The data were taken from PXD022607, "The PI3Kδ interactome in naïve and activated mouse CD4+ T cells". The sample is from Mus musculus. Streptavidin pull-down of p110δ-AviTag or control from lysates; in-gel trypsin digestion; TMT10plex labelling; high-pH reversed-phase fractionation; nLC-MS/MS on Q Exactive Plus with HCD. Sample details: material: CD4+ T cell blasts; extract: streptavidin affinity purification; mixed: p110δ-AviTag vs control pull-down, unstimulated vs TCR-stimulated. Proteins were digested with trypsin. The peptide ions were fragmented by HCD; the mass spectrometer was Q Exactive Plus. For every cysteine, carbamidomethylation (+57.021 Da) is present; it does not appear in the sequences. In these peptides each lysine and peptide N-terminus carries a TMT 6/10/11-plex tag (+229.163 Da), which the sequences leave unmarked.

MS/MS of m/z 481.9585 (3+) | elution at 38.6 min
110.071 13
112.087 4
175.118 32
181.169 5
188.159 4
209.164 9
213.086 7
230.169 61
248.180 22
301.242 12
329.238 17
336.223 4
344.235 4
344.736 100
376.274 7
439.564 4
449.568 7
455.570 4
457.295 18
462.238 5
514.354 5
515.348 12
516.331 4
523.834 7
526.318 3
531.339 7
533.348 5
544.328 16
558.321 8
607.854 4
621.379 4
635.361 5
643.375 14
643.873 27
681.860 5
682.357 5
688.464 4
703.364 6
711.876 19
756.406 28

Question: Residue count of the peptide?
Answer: 9 residues.

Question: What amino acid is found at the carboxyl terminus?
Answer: That is arginine (R).

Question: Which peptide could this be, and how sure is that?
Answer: {"VQSPDGVKR": "near certain, 99%"}

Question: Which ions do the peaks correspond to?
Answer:
112.087 immonium R-NH3
175.118 y1
213.086 int(PD)
230.169 intact tag
301.242 a1
329.238 b1
336.223 y4-NH3^2+
344.736 y4^2+
457.295 b2
514.354 int(GVK)
515.348 y2-NH3
516.331 a3
526.318 b3-H2O
544.328 b3
558.321 y8^2+
688.464 y4
756.406 b5

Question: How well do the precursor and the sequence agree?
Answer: Calc. m/z 481.9610, error -5.1 ppm.

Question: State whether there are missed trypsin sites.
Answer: Total missed: 1 (after K8).

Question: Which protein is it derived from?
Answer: Nuclear protein localization protein 4 homolog (Nploc4, P60670), residues 9 to 17.